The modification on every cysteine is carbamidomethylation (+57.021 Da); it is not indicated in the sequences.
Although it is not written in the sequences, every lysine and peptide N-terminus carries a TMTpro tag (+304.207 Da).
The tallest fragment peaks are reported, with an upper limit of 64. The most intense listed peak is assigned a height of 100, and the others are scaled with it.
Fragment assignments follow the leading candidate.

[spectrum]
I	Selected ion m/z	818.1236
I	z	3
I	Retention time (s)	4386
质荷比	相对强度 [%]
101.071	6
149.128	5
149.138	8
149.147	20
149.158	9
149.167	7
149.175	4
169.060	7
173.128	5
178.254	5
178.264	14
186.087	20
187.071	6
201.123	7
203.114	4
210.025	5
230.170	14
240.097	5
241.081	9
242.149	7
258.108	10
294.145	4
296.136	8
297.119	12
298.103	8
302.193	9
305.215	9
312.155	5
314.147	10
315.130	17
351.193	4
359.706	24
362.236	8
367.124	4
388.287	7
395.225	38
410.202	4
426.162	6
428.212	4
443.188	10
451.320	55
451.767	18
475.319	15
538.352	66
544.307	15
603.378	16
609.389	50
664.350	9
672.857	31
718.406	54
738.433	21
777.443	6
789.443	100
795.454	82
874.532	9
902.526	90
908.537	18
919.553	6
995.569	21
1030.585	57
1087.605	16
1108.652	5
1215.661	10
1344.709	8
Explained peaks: 451.320 (y1); 538.352 (y2); 609.389 (y3); 738.433 (y4); 795.454 (y5); 908.537 (y6); 995.569 (y7); 1108.652 (y8); 362.236 (b1); 475.319 (b2); 603.378 (b3); 718.406 (b4); 789.443 (b5); 902.526 (b6); 1030.585 (b7); 1087.605 (b8); 1215.661 (b9); 1344.709 (b10); 777.443 (y5-H2O); 874.532 (a6); 173.128 (internal LS-CO); 186.087 (internal QG); 187.071 (internal DA); 201.123 (internal LS); 240.097 (internal QE-H2O); 242.149 (internal LQ); 258.108 (internal QE); 314.147 (internal QGQ); 315.130 (internal QDA); 428.212 (internal LQDA); 443.188 (internal QGQE); 101.071 (imm Q); 305.215 (whole tag)
Sequence: GLQDALQGQELSLGEASK, 99%
Formula: C93[13C]14H180N24[15N]4O36
Monoisotopic mass: 2451.3466 Da
Precursor mass error: +1.0 ppm
Bonds covered: 17 of 17
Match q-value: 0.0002
Taxon: Mus musculus

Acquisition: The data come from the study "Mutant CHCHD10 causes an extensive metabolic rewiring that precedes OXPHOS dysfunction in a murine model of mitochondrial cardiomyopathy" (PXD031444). The sample was taken from Mus musculus. The protein sample was treated with trypsin for digestion. Mass spectrometer: Orbitrap Fusion Lumos. Fragmentation method: HCD.